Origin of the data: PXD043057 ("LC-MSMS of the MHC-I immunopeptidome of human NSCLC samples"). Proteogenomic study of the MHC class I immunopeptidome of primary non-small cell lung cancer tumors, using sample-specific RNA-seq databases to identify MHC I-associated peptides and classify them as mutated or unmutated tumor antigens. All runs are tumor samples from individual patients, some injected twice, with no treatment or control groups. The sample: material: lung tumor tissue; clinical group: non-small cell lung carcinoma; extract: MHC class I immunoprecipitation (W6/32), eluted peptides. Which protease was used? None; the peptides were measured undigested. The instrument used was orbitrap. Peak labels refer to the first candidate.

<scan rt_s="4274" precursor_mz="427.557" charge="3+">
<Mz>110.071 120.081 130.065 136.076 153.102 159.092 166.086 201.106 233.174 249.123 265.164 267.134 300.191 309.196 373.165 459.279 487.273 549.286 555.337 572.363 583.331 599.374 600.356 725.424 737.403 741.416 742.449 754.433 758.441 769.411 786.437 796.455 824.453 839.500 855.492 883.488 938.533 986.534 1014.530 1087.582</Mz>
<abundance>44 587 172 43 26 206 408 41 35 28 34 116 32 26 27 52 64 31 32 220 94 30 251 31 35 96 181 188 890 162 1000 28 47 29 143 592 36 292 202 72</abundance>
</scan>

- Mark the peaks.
  786.437 = b6, 758.441 = a6, 883.488 = b7, 120.081 = imm(F), 166.086 = y1, 986.534 = a8, 600.356 = b5, 572.363 = a5, 159.092 = imm(W), 1014.530 = b8, 769.411 = b6-NH3, 855.492 = a7, 267.134 = y2, 583.331 = b5-NH3, 487.273 = b4, 459.279 = a4, 549.286 = b9-H2O^2, 249.123 = y2-H2O

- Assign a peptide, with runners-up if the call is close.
  RRSSLWPMTF [0.99]

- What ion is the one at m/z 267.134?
  The identity of the m/z 267.134 peak is y2: the last 2 residues (TF), charge 1+.